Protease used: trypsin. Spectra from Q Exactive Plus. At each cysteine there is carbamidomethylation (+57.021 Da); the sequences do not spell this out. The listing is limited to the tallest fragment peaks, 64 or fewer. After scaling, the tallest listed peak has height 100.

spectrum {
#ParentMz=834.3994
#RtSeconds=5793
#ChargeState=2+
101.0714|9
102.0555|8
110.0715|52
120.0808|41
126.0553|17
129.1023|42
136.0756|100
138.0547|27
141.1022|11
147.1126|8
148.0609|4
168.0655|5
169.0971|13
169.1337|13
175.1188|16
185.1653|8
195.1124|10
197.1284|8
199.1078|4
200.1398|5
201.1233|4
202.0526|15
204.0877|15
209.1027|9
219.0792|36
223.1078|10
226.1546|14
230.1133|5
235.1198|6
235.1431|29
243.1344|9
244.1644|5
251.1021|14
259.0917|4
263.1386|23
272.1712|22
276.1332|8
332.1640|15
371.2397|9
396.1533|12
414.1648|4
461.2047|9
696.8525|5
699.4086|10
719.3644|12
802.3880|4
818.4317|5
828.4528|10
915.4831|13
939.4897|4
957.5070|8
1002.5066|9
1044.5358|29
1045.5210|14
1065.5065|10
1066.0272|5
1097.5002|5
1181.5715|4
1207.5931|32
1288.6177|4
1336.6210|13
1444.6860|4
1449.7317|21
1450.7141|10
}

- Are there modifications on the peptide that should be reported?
  Yes. Mods: oxidation on M2.

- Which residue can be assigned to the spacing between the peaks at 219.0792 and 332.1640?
  The difference is 113.0848, which corresponds to leucine or isoleucine (L/I), residue mass 113.0841.

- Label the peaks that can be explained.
  101.07 (imm. Q), 102.06 (imm. E), 136.08 (imm. Y), 175.12 (y1), 219.08 (b2), 272.17 (y2), 332.16 (b3), 371.24 (y3), 461.20 (b4), 699.41 (y6), 828.45 (y7), 939.49 (y8-H2O), 957.51 (y8), 1044.54 (y9), 1207.59 (y10), 1336.62 (y11), 1449.73 (y12)

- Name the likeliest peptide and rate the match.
  AM(ox)LEYSEESLQVPR 99%

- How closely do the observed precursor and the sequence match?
  From the calculated m/z, 834.4009, an error of -1.8 ppm follows.

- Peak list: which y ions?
  y1, y2, y3, y6, y7, y8, y9, y10, y11 and y12.

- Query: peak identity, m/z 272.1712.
  The annotation at m/z 272.1712 is y2, which stands for the last 2 residues (PR), charge 1+.